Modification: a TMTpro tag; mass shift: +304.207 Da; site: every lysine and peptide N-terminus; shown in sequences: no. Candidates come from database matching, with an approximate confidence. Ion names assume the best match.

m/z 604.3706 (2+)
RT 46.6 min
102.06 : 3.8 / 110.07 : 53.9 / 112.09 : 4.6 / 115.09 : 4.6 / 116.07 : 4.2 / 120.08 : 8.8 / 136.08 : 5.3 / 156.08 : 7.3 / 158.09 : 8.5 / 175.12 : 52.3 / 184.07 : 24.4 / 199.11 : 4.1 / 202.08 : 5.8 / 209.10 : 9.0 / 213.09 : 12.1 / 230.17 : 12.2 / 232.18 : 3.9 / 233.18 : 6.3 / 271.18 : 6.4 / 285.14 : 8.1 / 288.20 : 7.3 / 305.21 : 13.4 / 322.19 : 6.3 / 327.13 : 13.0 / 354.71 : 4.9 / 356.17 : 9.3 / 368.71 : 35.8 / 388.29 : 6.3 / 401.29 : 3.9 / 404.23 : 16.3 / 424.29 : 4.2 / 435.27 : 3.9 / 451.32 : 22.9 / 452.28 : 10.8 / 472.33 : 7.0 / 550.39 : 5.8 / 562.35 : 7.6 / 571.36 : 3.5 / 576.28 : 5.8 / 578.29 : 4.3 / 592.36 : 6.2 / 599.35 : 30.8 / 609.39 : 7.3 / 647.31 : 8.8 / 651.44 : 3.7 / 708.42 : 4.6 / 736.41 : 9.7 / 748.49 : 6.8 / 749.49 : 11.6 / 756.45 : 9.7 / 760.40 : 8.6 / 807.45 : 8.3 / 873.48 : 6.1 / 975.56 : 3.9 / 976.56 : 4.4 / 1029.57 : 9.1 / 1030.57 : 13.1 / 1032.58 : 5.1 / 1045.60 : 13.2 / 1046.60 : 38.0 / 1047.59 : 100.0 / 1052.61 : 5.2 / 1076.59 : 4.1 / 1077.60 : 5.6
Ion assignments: 110.07 (imm(H)), 175.12 (y1), 599.35 (b2), 404.23 (b4++), 305.21 (cleaved tag), 452.28 (b1), 736.41 (b3), 756.45 (y6), 356.17 (FHA internal), 120.08 (imm(F)), 158.09 (y1-NH3), 807.45 (b4), 609.39 (y5), 288.20 (y2), 472.33 (y4), 271.18 (y2-NH3), 322.19 (HAI internal), 592.36 (y5-NH3), 112.09 (imm(R-NH3)), 708.42 (a3), 424.29 (a1), 401.29 (y3), 435.27 (HAIL internal), 571.36 (a2)
Peptide matches:
1. FFHAILR - secure
Elemental formula: C53[13C]7H91N13[15N]2O11
Precursor mass error: +5.7 ppm
Cleavages seen: 6 of 6
Organism: Mus musculus
Precursor neutral mass: 1206.727 Da

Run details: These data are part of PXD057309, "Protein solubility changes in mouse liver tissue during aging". The sample derives from Mus musculus. Recorded for this sample: run type: fraction series; material: liver; fraction: 22. The protease used was trypsin. Run on Orbitrap Exploris 480, fragmented with HCD.